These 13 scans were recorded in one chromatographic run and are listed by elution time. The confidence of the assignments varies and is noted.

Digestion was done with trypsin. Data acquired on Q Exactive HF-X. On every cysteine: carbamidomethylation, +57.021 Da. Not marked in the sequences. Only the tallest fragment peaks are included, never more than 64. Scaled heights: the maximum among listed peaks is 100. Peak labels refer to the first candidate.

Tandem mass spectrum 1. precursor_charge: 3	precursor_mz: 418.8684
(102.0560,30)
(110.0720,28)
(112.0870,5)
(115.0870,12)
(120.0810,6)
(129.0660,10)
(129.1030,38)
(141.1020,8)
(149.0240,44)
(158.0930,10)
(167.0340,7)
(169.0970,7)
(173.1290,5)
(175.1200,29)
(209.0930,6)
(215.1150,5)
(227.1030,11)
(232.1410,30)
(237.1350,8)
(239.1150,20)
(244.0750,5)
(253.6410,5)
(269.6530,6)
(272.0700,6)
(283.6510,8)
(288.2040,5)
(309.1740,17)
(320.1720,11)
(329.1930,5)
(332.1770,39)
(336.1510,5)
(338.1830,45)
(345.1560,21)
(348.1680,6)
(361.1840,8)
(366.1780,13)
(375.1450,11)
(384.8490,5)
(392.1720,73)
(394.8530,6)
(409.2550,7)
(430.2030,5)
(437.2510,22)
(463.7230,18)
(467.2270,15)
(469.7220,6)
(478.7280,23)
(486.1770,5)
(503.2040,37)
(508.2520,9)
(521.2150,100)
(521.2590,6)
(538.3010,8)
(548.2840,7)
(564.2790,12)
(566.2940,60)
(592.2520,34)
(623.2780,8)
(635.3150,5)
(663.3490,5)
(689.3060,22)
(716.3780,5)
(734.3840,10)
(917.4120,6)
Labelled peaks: 175.12 [y1]; 232.14 [y2]; 392.17 [y3]; 521.22 [y4]; 592.25 [y5]; 689.31 [y6]; 345.16 [y6²⁺]; 917.41 [y8]; 338.18 [b3]; 437.25 [b4]; 566.29 [b5]; 283.65 [b5²⁺]; 663.35 [b6]; 332.18 [b6²⁺]; 734.38 [b7]; 158.09 [y1-NH3]; 215.12 [y2-NH3]; 375.15 [y3-NH3]; 503.20 [y4-H2O]; 336.15 [y6-H2O²⁺]; 320.17 [b3-H2O]; 548.28 [b5-H2O]; 716.38 [b7-H2O]; 173.13 [a2]; 409.26 [a4]; 538.30 [a5]; 141.10 [PA-CO internal]; 169.10 [PA internal]; 209.09 [EP-H2O internal]; 227.10 [EP internal]; 237.14 [HV internal]; 239.12 [TH internal]; 348.17 [HVE-H2O internal]; 366.18 [HVE internal]; 467.23 [THVE internal]; 102.06 [immonium E]; 110.07 [immonium H]; 112.09 [immonium R-NH3]
Assignment: VTHVEPAECGR - high
Elemental formula: C51H83N17O18S

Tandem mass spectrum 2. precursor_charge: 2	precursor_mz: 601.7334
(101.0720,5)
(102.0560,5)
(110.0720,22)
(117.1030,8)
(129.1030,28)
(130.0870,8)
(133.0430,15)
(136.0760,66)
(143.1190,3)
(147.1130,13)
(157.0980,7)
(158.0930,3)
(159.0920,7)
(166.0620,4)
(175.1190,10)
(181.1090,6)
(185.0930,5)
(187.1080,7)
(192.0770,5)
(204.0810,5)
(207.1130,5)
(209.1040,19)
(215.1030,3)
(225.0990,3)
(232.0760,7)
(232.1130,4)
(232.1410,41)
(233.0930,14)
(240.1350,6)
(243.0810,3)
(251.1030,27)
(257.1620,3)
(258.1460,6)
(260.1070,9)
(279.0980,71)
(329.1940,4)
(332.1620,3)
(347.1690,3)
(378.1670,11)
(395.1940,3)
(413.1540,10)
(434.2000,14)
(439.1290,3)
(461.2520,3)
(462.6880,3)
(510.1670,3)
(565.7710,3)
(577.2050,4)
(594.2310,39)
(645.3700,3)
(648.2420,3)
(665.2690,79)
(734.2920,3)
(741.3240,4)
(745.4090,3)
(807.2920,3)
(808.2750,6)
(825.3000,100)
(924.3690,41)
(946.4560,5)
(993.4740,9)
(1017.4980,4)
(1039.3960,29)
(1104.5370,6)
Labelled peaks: 175.12 [y1]; 232.14 [y2]; 347.17 [y3]; 434.20 [y4]; 594.23 [y5]; 665.27 [y6]; 825.30 [y7]; 413.15 [y7²⁺]; 924.37 [y8]; 462.69 [y8²⁺]; 1039.40 [y9]; 279.10 [b2]; 378.17 [b3]; 158.09 [y1-NH3]; 577.21 [y5-NH3]; 648.24 [y6-NH3]; 807.29 [y7-H2O]; 808.28 [y7-NH3]; 251.10 [a2]; 187.11 [DV-CO internal]; 204.08 [CA-CO internal]; 215.10 [DV internal]; 232.08 [CA internal]; 232.11 [VC-CO internal]; 260.11 [VC internal]; 133.04 [immonium C(cam)]; 136.08 [immonium Y]
Assignment: YDVCACSDGR - high
Elemental formula: C46H71N15O19S2

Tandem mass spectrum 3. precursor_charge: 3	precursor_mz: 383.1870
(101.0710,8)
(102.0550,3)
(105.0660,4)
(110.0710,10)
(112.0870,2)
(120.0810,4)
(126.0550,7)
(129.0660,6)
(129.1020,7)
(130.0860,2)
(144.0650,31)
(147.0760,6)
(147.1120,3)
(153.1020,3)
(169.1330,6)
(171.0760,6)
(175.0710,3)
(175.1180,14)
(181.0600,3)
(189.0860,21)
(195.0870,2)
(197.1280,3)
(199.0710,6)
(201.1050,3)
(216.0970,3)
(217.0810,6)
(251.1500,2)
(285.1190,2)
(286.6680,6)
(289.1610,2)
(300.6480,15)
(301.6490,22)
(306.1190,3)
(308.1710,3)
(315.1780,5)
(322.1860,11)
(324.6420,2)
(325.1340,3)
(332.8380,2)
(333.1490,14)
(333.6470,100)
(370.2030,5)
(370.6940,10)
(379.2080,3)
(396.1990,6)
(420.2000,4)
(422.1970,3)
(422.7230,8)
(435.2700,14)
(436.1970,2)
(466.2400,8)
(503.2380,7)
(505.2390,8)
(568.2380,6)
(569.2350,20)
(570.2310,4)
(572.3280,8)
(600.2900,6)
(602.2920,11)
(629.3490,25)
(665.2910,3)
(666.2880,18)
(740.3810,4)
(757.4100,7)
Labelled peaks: 175.12 [y1]; 322.19 [y2]; 435.27 [y3]; 572.33 [y4]; 286.67 [y4²⁺]; 629.35 [y5]; 315.18 [y5²⁺]; 757.41 [y6]; 379.21 [y6²⁺]; 422.72 [y7²⁺]; 466.24 [y8²⁺]; 217.08 [b2]; 740.38 [y6-NH3]; 370.69 [y6-NH3²⁺]; 199.07 [b2-H2O]; 189.09 [a2]; 308.17 [GHL internal]; 101.07 [immonium Q]; 110.07 [immonium H]; 112.09 [immonium R-NH3]; 120.08 [immonium F]
Assignment: DTSSQGHLFR - high
Elemental formula: C48H74N16O17

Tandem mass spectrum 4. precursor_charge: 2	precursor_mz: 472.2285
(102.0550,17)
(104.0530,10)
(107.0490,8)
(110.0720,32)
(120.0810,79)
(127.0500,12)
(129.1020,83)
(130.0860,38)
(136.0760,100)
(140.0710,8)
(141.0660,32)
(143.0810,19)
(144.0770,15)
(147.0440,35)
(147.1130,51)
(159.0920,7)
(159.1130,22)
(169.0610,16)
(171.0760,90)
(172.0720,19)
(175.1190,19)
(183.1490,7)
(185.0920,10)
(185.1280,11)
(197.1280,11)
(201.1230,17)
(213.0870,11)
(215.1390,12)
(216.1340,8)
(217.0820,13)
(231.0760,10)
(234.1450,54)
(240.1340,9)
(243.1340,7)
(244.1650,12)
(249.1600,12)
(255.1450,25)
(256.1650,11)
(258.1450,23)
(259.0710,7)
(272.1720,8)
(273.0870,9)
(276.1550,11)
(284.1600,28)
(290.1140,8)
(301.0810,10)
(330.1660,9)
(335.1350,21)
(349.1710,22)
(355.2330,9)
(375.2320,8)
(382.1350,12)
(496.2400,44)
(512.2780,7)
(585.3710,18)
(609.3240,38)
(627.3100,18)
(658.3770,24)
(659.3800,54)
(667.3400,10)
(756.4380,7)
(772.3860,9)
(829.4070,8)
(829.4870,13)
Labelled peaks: 147.11 [y1]; 234.15 [y2]; 349.17 [y3]; 496.24 [y4]; 609.32 [y5]; 772.39 [y6]; 829.41 [y7]; 172.07 [b2]; 335.14 [b3]; 129.10 [y1-H2O]; 130.09 [y1-NH3]; 216.13 [y2-H2O]; 144.08 [a2]; 120.08 [immonium F]; 136.08 [immonium Y]
Assignment: NGYIFDSK - high
Elemental formula: C43H62N10O14

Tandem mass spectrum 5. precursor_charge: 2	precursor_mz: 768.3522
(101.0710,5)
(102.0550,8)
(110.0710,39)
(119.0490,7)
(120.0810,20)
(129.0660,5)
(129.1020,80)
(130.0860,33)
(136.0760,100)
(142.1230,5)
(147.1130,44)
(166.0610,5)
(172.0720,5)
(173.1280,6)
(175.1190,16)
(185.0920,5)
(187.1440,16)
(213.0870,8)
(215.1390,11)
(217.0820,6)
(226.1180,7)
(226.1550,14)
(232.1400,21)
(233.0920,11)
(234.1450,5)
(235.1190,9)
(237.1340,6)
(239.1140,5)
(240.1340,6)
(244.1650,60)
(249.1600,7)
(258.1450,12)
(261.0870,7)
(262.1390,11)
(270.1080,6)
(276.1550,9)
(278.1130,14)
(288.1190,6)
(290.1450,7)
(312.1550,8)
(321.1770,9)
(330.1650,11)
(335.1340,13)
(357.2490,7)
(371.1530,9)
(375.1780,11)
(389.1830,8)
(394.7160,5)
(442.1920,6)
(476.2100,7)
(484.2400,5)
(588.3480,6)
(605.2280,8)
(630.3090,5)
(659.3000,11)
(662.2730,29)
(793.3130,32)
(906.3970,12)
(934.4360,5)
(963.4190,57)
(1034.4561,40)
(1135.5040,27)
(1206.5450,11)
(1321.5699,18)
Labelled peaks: 175.12 [y1]; 232.14 [y2]; 476.21 [y4]; 662.27 [y6]; 793.31 [y7]; 906.40 [y8]; 963.42 [y9]; 1034.46 [y10]; 1135.50 [y11]; 1206.55 [y12]; 1321.57 [y13]; 215.14 [b2]; 330.17 [b3]; 630.31 [b7]; 312.16 [b3-H2O]; 484.24 [b5-H2O]; 187.14 [a2]; 270.11 [TDA-H2O internal]; 288.12 [TDA internal]; 102.06 [immonium E]
Assignment: ITDATAGLMGEEDGR - high
Elemental formula: C61H102N18O26S

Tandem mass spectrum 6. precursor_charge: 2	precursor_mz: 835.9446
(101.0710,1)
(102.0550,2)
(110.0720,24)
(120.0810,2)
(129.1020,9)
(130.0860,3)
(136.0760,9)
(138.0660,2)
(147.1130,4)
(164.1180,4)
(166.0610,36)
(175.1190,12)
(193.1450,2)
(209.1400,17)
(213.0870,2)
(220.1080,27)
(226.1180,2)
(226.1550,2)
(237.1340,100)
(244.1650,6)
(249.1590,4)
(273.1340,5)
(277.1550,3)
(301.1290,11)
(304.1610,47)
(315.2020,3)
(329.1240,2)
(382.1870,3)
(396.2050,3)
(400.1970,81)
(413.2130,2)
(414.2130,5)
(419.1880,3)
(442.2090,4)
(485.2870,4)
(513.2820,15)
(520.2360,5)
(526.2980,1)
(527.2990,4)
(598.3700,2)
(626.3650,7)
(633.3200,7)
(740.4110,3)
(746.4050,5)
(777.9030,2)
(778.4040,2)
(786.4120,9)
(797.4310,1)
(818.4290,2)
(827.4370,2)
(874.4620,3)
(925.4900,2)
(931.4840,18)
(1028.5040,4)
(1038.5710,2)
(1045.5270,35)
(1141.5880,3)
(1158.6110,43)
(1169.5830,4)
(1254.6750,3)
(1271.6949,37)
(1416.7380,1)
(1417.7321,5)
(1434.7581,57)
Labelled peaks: 175.12 [y1]; 304.16 [y2]; 419.19 [y3]; 520.24 [y4]; 633.32 [y5]; 746.41 [y6]; 874.46 [y7]; 931.48 [y8]; 1045.53 [y9]; 1158.61 [y10]; 1271.69 [y11]; 1434.76 [y12]; 786.41 [y13²⁺]; 237.13 [b2]; 400.20 [b3]; 513.28 [b4]; 626.37 [b5]; 740.41 [b6]; 797.43 [b7]; 925.49 [b8]; 1038.57 [b9]; 1028.50 [y9-NH3]; 1141.59 [y10-NH3]; 1254.68 [y11-NH3]; 1416.74 [y12-H2O]; 1417.73 [y12-NH3]; 777.90 [y13-NH3²⁺]; 382.19 [b3-H2O]; 209.14 [a2]; 485.29 [a4]; 598.37 [a5]; 827.44 [p-NH3²⁺]; 249.16 [YI-CO internal]; 273.13 [HY-CO internal]; 277.16 [YI internal]; 301.13 [HY internal]; 413.21 [LNGQ internal]; 414.21 [HYI internal]; 527.30 [HYIL internal]; 101.07 [immonium Q]; 102.06 [immonium E]; 110.07 [immonium H]; 136.08 [immonium Y]; 778.40 [y13-NH3²⁺ M+1]
Assignment: VHYILNGQILTDER - high
Elemental formula: C74H119N21O23

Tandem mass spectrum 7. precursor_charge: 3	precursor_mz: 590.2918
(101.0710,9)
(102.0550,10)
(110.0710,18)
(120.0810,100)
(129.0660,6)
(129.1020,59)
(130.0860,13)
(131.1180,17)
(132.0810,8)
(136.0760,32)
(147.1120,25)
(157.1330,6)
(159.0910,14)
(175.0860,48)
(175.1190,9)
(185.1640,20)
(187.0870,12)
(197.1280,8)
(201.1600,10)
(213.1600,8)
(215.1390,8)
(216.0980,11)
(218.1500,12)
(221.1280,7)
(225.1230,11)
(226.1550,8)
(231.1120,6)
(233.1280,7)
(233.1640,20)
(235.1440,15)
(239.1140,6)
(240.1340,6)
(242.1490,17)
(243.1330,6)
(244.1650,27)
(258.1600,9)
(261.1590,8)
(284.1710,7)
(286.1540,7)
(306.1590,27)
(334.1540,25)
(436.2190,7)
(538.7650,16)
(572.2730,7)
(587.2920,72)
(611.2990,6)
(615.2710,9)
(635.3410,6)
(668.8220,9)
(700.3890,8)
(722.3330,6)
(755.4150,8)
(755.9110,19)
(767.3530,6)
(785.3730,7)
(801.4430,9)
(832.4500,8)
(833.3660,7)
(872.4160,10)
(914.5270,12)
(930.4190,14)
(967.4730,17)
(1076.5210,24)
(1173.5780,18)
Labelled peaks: 147.11 [y1]; 244.17 [y2]; 722.33 [y6]; 1076.52 [y9]; 538.77 [y9²⁺]; 1173.58 [y10]; 587.29 [y10²⁺]; 668.82 [y11²⁺]; 334.15 [b2]; 129.10 [y1-H2O]; 130.09 [y1-NH3]; 226.16 [y2-H2O]; 306.16 [a2]; 258.16 [WV-CO internal]; 286.15 [WV internal]; 102.06 [immonium E]; 120.08 [immonium F]; 136.08 [immonium Y]; 159.09 [immonium W]
Assignment: FWVYPPEKGEEYPK - high
Elemental formula: C87H117N17O23

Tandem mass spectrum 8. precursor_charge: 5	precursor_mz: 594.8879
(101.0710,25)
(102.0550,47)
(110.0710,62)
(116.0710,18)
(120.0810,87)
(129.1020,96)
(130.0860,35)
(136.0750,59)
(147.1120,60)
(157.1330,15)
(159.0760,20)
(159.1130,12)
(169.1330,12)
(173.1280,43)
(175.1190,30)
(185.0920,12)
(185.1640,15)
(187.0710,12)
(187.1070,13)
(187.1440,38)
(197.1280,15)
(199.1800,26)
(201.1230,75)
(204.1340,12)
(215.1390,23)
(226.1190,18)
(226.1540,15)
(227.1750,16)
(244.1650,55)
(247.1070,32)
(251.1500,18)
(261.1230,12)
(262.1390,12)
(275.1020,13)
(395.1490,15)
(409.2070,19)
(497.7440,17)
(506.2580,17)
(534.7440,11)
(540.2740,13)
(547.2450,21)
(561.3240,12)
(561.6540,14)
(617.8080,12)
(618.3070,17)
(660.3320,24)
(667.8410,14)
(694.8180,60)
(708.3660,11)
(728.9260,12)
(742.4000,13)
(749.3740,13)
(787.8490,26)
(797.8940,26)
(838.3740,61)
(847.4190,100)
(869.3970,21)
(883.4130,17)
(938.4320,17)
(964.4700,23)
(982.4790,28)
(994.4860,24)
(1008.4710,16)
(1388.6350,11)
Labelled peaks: 175.12 [y1]; 847.42 [y6]; 994.49 [y7]; 497.74 [y7²⁺]; 1388.64 [y10]; 694.82 [y10²⁺]; 787.85 [y12²⁺]; 838.37 [y13²⁺]; 938.43 [y15²⁺]; 215.14 [b2]; 883.41 [b8]; 982.48 [b9]; 197.13 [b2-H2O]; 964.47 [b9-H2O]; 187.14 [a2]; 159.08 [TG internal]; 173.13 [TV-CO internal]; 187.07 [GE internal]; 201.12 [TV internal]; 395.15 [PCH internal]; 101.07 [immonium Q]; 102.06 [immonium E]; 110.07 [immonium H]; 120.08 [immonium F]; 136.08 [immonium Y]
Assignment: LTDSEHTVVLTVTGEPCHFPFQYHR - fairly high
Elemental formula: C133H196N36O40S

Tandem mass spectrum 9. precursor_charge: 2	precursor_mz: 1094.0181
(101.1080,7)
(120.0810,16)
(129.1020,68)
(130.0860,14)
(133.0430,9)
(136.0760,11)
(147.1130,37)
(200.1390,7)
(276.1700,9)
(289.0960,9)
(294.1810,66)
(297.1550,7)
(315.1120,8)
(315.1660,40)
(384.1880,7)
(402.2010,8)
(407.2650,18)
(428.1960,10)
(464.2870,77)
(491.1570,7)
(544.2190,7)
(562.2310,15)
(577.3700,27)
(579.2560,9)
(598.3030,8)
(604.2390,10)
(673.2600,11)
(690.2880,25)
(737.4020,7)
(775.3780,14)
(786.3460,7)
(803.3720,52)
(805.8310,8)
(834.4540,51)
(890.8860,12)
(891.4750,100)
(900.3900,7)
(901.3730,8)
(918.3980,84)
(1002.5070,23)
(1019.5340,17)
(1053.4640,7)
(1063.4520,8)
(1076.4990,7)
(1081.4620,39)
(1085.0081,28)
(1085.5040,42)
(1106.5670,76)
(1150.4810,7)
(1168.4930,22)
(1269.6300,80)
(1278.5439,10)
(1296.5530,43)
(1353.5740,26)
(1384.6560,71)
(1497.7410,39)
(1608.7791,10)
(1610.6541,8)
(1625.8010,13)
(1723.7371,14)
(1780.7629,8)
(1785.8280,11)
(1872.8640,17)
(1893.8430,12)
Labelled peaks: 147.11 [y1]; 294.18 [y2]; 407.27 [y3]; 464.29 [y4]; 577.37 [y5]; 737.40 [y6]; 834.45 [y7]; 891.48 [y8]; 1019.53 [y9]; 1106.57 [y10]; 1269.63 [y11]; 1384.66 [y12]; 1497.74 [y13]; 1625.80 [y14]; 1785.83 [y15]; 1872.86 [y16]; 200.14 [b2]; 315.17 [b3]; 402.20 [b4]; 562.23 [b5]; 690.29 [b6]; 803.37 [b7]; 918.40 [b8]; 1081.46 [b9]; 1168.49 [b10]; 1296.55 [b11]; 1353.57 [b12]; 1610.65 [b14]; 805.83 [b14²⁺]; 1723.74 [b15]; 1780.76 [b16]; 890.89 [b16²⁺]; 1893.84 [b17]; 129.10 [y1-H2O]; 130.09 [y1-NH3]; 276.17 [y2-H2O]; 1002.51 [y9-NH3]; 1608.78 [y14-NH3]; 297.16 [b3-H2O]; 384.19 [b4-H2O]; 544.22 [b5-H2O]; 673.26 [b6-NH3]; 786.35 [b7-NH3]; 900.39 [b8-H2O]; 901.37 [b8-NH3]; 1063.45 [b9-H2O]; 1150.48 [b10-H2O]; 1278.54 [b11-H2O]; 101.11 [a1]; 775.38 [a7]; 1053.46 [a9]; 1085.01 [p-H2O²⁺]; 1085.50 [p-NH3²⁺]; 289.10 [CQ internal]; 315.11 [GPC internal]; 428.20 [GPCL internal]; 491.16 [DSCQ internal]; 120.08 [immonium F]; 133.04 [immonium C(cam)]; 136.08 [immonium Y]
Assignment: KADSCQLDYSQGPCLGLFK - high
Elemental formula: C94H147N25O31S2

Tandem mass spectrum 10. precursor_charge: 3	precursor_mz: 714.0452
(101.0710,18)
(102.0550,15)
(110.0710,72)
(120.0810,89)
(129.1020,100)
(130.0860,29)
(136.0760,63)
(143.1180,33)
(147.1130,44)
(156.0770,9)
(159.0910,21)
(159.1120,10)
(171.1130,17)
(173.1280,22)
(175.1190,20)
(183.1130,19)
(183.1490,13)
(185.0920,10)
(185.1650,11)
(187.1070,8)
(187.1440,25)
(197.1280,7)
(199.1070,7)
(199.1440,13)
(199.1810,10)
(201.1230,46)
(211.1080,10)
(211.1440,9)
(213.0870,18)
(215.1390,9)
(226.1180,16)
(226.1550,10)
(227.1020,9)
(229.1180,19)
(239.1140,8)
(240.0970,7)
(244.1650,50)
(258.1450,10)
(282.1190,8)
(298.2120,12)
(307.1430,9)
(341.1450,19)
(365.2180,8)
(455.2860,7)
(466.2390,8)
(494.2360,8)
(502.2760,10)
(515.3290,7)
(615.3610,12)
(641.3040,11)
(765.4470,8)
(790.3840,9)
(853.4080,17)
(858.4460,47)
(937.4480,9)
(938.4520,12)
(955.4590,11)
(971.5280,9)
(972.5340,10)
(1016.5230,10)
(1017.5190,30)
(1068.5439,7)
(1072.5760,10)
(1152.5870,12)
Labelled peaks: 147.11 [y1]; 365.22 [y3]; 183.11 [y3²⁺]; 502.28 [y4]; 615.36 [y5]; 858.45 [y8]; 971.53 [y9]; 1072.58 [y10]; 229.12 [b2]; 955.46 [b9]; 1068.54 [b10]; 129.10 [y1-H2O]; 130.09 [y1-NH3]; 211.11 [b2-H2O]; 790.38 [b8-H2O]; 937.45 [b9-H2O]; 102.06 [a1]; 201.12 [a2]; 143.12 [IG-CO internal]; 171.11 [IG internal]; 187.14 [LT-CO internal]; 197.13 [LT-H2O internal]; 199.14 [VV internal]; 215.14 [LT internal]; 110.07 [immonium H]; 120.08 [immonium F]; 972.53 [y9 M+1]
Assignment: EVVTNHAGFLTIGADLHFAK - fairly high
Elemental formula: C98H150N26O28

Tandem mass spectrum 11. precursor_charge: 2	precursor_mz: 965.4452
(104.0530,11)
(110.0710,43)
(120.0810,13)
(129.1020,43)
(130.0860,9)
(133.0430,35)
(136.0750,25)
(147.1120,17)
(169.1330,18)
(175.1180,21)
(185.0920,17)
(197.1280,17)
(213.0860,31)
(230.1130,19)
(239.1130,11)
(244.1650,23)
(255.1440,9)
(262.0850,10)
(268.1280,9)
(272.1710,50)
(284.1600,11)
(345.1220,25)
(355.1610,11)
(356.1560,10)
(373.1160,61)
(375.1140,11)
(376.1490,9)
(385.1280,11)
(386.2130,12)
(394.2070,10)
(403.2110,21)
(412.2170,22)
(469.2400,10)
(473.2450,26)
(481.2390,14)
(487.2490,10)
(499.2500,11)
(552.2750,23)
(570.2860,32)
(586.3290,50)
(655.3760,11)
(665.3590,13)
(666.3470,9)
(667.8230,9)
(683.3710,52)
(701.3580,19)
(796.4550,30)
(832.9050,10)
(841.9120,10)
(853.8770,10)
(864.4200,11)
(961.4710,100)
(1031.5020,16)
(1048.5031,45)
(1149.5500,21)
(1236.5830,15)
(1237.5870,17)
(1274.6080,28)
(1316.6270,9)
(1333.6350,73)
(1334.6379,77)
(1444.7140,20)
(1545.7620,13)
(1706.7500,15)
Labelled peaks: 175.12 [y1]; 403.21 [y3]; 1031.50 [y9]; 1274.61 [y11]; 1444.71 [y13]; 1545.76 [y14]; 841.91 [y15²⁺]; 385.13 [b3]; 832.91 [y15-H2O²⁺]; 104.05 [immonium M]; 110.07 [immonium H]; 133.04 [immonium C(cam)]
Assignment: SCHTGLGWSAGWNIPMR - medium or SCHTGLGWSAGWNIMPR - very low

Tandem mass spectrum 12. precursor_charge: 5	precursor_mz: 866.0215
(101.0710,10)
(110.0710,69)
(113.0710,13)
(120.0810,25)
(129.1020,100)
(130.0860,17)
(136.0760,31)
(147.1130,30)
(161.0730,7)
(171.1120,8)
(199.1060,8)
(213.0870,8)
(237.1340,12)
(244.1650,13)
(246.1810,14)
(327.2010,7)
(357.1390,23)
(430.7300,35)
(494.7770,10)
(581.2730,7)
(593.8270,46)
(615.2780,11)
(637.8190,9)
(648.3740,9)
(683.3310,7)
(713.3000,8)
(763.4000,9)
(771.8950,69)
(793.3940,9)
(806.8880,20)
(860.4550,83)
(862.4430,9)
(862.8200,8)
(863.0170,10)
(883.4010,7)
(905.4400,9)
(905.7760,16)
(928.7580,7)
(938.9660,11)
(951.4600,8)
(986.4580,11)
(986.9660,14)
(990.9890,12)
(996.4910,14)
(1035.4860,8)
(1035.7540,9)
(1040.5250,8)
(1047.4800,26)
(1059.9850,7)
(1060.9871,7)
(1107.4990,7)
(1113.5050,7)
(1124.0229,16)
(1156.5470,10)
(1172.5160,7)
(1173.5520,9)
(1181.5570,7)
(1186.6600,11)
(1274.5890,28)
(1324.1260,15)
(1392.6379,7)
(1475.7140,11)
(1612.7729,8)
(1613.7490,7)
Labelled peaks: 147.11 [y1]; 246.18 [y2]; 648.37 [y6]; 763.40 [y7]; 860.46 [y8]; 430.73 [y8²⁺]; 494.78 [y9²⁺]; 1186.66 [y11]; 593.83 [y11²⁺]; 771.90 [y15²⁺]; 990.99 [y19²⁺]; 1040.53 [y20²⁺]; 905.44 [y25³⁺]; 713.30 [b7]; 883.40 [b9]; 996.49 [b10]; 1181.56 [b12]; 1475.71 [b14]; 1612.77 [b15]; 806.89 [b15²⁺]; 986.46 [b18²⁺]; 1059.99 [b19²⁺]; 1124.02 [b20²⁺]; 1173.55 [b21²⁺]; 1274.59 [b23²⁺]; 1324.13 [b24²⁺]; 1392.64 [b25²⁺]; 928.76 [b25³⁺]; 1047.48 [b29³⁺]; 1113.51 [b31³⁺]; 129.10 [y1-H2O]; 130.09 [y1-NH3]; 938.97 [y18-NH3²⁺]; 1035.49 [b11-H2O]; 161.07 [a2]; 171.11 [GL internal]; 199.11 [PT internal]; 213.09 [DP internal]; 237.13 [VH internal]; 327.20 [PTK internal]; 357.14 [PGSD internal]; 615.28 [PDATMV internal]; 101.07 [immonium Q]; 110.07 [immonium H]; 120.08 [immonium F]; 905.78 [y25³⁺ M+1]; 986.97 [b18²⁺ M+1]
Assignment: GMSAQTHGLLGQFFHPFDFQVSDVHPGSDPTKPDATMVVK - high
Elemental formula: C194H289N51O58S2

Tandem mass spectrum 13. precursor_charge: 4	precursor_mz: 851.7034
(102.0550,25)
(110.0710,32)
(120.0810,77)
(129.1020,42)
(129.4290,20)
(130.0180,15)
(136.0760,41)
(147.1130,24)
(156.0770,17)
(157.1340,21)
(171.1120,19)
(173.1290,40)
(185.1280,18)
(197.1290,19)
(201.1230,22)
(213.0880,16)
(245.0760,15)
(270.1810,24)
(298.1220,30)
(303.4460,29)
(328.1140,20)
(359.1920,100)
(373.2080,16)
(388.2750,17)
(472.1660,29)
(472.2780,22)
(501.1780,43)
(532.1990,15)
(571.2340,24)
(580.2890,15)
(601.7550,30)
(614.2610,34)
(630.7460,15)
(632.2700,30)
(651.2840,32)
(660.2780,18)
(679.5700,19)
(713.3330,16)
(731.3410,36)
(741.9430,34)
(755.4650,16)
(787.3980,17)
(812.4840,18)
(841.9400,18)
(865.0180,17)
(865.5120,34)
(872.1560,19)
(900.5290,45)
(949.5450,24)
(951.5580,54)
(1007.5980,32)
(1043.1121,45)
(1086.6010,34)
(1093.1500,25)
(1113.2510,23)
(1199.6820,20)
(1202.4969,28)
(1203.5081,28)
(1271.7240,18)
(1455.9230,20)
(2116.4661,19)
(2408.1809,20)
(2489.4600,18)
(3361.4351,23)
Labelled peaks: 147.11 [y1]; 359.19 [y3]; 472.28 [y4]; 755.47 [y7]; 812.48 [y8]; 949.55 [y9]; 1086.60 [y10]; 1199.68 [y11]; 741.94 [y14²⁺]; 865.02 [y16²⁺]; 900.53 [y17²⁺]; 1007.60 [y19²⁺]; 1043.11 [y20²⁺]; 632.27 [b6]; 731.34 [b7]; 129.10 [y1-H2O]; 213.09 [b2-CH4SO]; 501.18 [b5-H2O]; 614.26 [b6-H2O]; 713.33 [b7-H2O]; 1202.50 [b12-H2O]; 102.06 [a1]; 157.13 [AL-CO internal]; 171.11 [GL internal]; 173.13 [TV-CO internal]; 185.13 [AL internal]; 201.12 [TV internal]; 245.08 [DE internal]; 270.18 [GLV internal]; 110.07 [immonium H]; 120.08 [immonium F]; 865.51 [y16²⁺ M+1]; 1203.51 [b12-H2O M+1]
Assignment: EM[Oxidation]QGGLVGSDETVALTAFVVIALHHGLAVLPDK - fairly high
Elemental formula: C152H247N39O47S